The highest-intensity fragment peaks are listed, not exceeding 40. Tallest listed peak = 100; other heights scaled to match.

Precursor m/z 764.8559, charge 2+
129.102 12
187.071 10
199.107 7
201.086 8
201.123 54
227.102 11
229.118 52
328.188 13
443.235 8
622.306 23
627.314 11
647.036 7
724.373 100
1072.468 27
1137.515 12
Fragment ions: internal-EG at 187.071, a2+ at 201.123, b2+ at 229.118, b3+ at 328.188, y5+ at 443.235, y7+ at 627.314, y8+ at 724.373, y12+ at 1072.468
Possible identities:
1) DIVEGSGM[Oxidation]PPSGPGGR (fairly confident)
Mods: oxidation on M8; Chemical formula: C62H101N19O24S; Share of listed intensity explained: 78%; Cleavages seen: 6 of 15; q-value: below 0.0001; Source protein: RNA helicase (PANT1444_LOCUS19059, A0A7S0NDT3); Position in protein: 9-24; Neutral mass: 1527.697 Da; Order not shown by the fragments: D1-I2, G5-M8, P10-S11, G12-R16

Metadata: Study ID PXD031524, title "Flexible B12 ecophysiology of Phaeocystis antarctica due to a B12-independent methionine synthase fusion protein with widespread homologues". Sampled organism(s): Phaeocystis antarctica. The study examines how the Antarctic haptophyte Phaeocystis antarctica responds to a matrix of iron and vitamin B12 conditions, testing whether it requires B12. Cultures were analysed by label-free shotgun proteomics with proteogenomics, which detected a B12-independent methionine synthase fusion protein (MetE-fusion). The sample was digested using trypsin. Spectra were acquired on Q Exactive.